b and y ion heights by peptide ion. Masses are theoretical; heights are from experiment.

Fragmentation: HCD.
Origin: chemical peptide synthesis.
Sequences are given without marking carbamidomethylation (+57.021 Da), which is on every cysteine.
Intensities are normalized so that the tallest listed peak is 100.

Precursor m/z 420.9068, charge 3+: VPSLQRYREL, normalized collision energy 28
432.7379 1 = y6++
489.2800 5 = y7++
532.7960 45 = y8++
581.3224 100 = y9++

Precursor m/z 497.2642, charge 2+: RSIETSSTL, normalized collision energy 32
132.1019 70 = y1+
233.1496 69 = y2+
243.6372 4 = b4++
244.1404 4 = b2+
294.1610 14 = b5++
357.2245 15 = b3+
486.2671 76 = b4+
587.3148 57 = b5+
674.3468 100 = b6+
761.3788 95 = b7+
862.4265 65 = b8+

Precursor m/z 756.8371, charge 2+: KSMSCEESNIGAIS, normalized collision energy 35
106.0499 7 = y1+
219.1339 52 = y2+
347.1747 7 = b3+
426.6649 7 = b7++
434.2068 18 = b4+
460.2766 4 = y5+
527.2025 13 = b9++
594.2374 11 = b5+
612.2552 9 = b11++
723.2800 15 = b6+
852.3226 27 = b7+
939.3546 17 = b8+
1053.3976 100 = b9+
1166.4994 13 = y11+
1223.5031 14 = b11+
1294.5402 38 = b12+

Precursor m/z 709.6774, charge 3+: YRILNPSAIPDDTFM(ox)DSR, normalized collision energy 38
175.1190 14 = y1+
262.1510 85 = y2+
330.6950 5 = b5++
377.1779 5 = y3+
433.2558 3 = b3+
524.2133 5 = y4+
546.3398 16 = b4+
550.2217 10 = y9++
660.3828 64 = b5+
671.2817 4 = y5+
772.3294 6 = y6+
844.4676 15 = b7+
887.3564 8 = y7+
915.5047 100 = b8+
1002.3833 16 = y8+
1028.5887 11 = b9+
1099.4360 30 = y9+

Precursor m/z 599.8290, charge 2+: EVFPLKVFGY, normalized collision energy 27
182.0812 17 = y1+
229.1183 57 = b2+
239.1026 22 = y2+
376.1867 9 = b3+
386.1711 7 = y3+
412.2393 100 = y7++
485.2395 1 = y4+
485.7735 68 = y8++
613.3344 11 = y5+
726.4185 10 = y6+
813.4869 4 = b7+
823.4713 77 = y7+
960.5553 4 = b8+
970.5397 26 = y8+
1017.5768 2 = b9+

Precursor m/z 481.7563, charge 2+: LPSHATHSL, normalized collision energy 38
110.0706 100 = imm H
132.1019 28 = y1+
211.1441 15 = b2+
219.1339 60 = y2+
298.1761 5 = b3+
333.1719 44 = y6++
356.1928 57 = y3+
372.6930 13 = b7++
376.6879 38 = y7++
416.2090 37 = b8++
425.2143 37 = y8++
457.2405 31 = y4+
528.2776 47 = y5+
607.3198 9 = b6+
665.3365 30 = y6+
752.3686 50 = y7+
831.4108 13 = b8+
849.4213 21 = y8+

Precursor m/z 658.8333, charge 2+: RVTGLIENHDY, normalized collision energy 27
256.1768 1 = b2+
297.1081 4 = y2+
357.2245 2 = b3+
434.1670 13 = y3+
510.7829 25 = b9++
527.3300 7 = b5+
548.2100 8 = y4+
568.2964 100 = b10++
640.4141 14 = b6+
677.2526 4 = y5+
769.4567 20 = b7+
790.3366 2 = y6+
883.4996 38 = b8+
1020.5585 3 = b9+

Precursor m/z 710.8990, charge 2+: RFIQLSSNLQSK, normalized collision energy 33
147.1128 27 = y1+
234.1448 83 = y2+
304.1768 6 = b2+
362.2034 19 = y3+
373.2214 11 = b6++
417.2609 16 = b3+
473.7589 3 = b8++
475.2875 10 = y4+
530.3009 26 = b9++
545.3195 35 = b4+
589.3304 7 = y5+
637.8462 3 = b11++
658.4035 33 = b5+
676.3624 7 = y6+
745.4355 27 = b6+
763.3945 10 = y7+
832.4676 25 = b7+
876.4785 7 = y8+
946.5105 100 = b8+
1059.5946 62 = b9+
1187.6531 59 = b10+
1264.6896 3 = y11+
1274.6852 15 = b11+

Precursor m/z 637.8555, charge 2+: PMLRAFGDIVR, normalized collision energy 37
175.1190 59 = y1+
229.1005 21 = b2+
274.1874 5 = y2+
342.1846 4 = b3+
387.2714 55 = y3+
444.7234 18 = b8++
467.2669 4 = y8++
498.2857 8 = b4+
501.2655 1 = b9++
523.8089 5 = y9++
559.3198 7 = y5+
569.3228 1 = b5+
589.3292 4 = y10++
706.3882 13 = y6+
716.3912 2 = b6+
773.4127 3 = b7+
777.4254 25 = y7+
888.4396 100 = b8+
1001.5237 17 = b9+
1100.5922 10 = b10+

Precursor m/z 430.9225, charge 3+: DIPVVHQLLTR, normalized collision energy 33
175.1190 24 = y1+
229.1183 18 = b2+
384.2298 100 = y6++
433.7640 44 = y7++
483.2982 26 = y8++
502.3347 79 = y4+
531.8246 53 = y9++
630.3933 82 = y5+
767.4523 79 = y6+
866.5207 50 = y7+
965.5891 9 = y8+

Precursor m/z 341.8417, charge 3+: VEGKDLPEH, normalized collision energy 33
156.0768 100 = y1+
191.5897 2 = y3++
229.1183 4 = b2+
285.1194 10 = y2+
369.6927 2 = y6++
382.1721 41 = y3+
398.2034 3 = y7++
414.2347 2 = b4+
495.2562 7 = y4+
529.2617 2 = b5+
610.2831 8 = y5+

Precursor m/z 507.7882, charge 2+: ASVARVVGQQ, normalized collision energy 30
147.0764 100 = y1+
159.0764 15 = b2+
258.1448 4 = b3+
275.1350 6 = y2+
332.1565 18 = y3+
342.2136 2 = b7++
370.7243 2 = b8++
428.7536 3 = y8++
431.2249 5 = y4+
434.7536 2 = b9++
485.2831 11 = b5+
530.2933 1 = y5+
584.3515 16 = b6+
683.4199 70 = b7+
686.3944 11 = y6+
740.4413 30 = b8+
757.4315 31 = y7+
856.4999 15 = y8+
868.4999 56 = b9+
943.5320 3 = y9+

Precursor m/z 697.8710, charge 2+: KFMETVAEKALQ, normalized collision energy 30
147.0764 100 = y1+
260.1605 31 = y2+
276.1707 15 = b2+
331.1976 2 = y3+
407.2112 8 = b3+
459.2926 15 = y4+
532.7759 4 = b9++
536.2537 10 = b4+
568.2944 31 = b10++
588.3351 12 = y5+
624.8365 33 = b11++
637.3014 4 = b5+
659.3723 23 = y6+
736.3698 17 = b6+
758.4407 12 = y7+
807.4069 10 = b7+
859.4883 15 = y8+
936.4495 21 = b8+
988.5309 15 = y9+
1064.5444 10 = b9+
1119.5714 21 = y10+
1135.5817 15 = b10+
1248.6656 15 = b11+
1266.6399 12 = y11+

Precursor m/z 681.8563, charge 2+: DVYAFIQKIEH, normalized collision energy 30
156.0768 93 = y1+
215.1026 61 = b2+
285.1194 28 = y2+
378.1660 94 = b3+
384.2242 4 = y6++
398.2034 23 = y3+
449.2031 62 = b4+
457.7584 34 = y7++
493.2769 43 = y8++
526.2984 31 = y4+
574.8086 100 = y9++
596.2715 26 = b5+
624.3428 10 = y10++
654.3569 46 = y5+
709.3555 12 = b6+
767.4410 62 = y6+
837.4141 3 = b7+
914.5094 84 = y7+
965.5091 3 = b8+
985.5466 54 = y8+
1078.5931 12 = b9+
1148.6099 34 = y9+
1207.6357 23 = b10+